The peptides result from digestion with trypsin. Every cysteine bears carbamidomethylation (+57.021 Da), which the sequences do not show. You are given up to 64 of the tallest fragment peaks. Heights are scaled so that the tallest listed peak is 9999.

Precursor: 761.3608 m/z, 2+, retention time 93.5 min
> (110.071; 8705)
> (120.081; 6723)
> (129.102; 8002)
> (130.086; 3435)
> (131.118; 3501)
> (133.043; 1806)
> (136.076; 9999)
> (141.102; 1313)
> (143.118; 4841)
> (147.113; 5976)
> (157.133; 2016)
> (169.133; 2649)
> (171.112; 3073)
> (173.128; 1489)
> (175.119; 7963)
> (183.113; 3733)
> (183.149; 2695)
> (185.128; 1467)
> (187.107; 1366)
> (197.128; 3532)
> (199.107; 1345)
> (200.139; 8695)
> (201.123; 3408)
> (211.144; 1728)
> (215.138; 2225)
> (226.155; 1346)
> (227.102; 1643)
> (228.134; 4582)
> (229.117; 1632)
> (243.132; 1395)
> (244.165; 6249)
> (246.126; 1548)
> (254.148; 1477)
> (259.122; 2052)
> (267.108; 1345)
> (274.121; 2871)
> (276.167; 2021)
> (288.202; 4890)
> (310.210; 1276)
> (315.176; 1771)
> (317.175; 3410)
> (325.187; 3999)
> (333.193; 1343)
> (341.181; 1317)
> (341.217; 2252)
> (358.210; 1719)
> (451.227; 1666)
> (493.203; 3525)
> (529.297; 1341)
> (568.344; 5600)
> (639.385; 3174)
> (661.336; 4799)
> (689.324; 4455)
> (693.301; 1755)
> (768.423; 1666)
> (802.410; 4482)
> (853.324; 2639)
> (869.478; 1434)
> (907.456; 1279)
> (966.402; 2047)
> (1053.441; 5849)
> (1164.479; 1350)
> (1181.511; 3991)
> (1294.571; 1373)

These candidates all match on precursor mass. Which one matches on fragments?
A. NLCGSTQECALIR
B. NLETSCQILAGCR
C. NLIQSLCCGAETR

C, which is NLIQSLCCGAETR. Totals of matched b and y ions: 4 for A, 3 for B and 10 for C.

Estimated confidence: 0.99
Labelled peaks: imm C(cam) at 133.043; y1 at 175.119; a2 at 200.139; b2 at 228.134; y2 at 276.167; b3 at 341.217; y6 at 693.301; y7 at 853.324; y8 at 966.402; y9 at 1053.441; y10-NH3 at 1164.479; y10 at 1181.511; y11 at 1294.571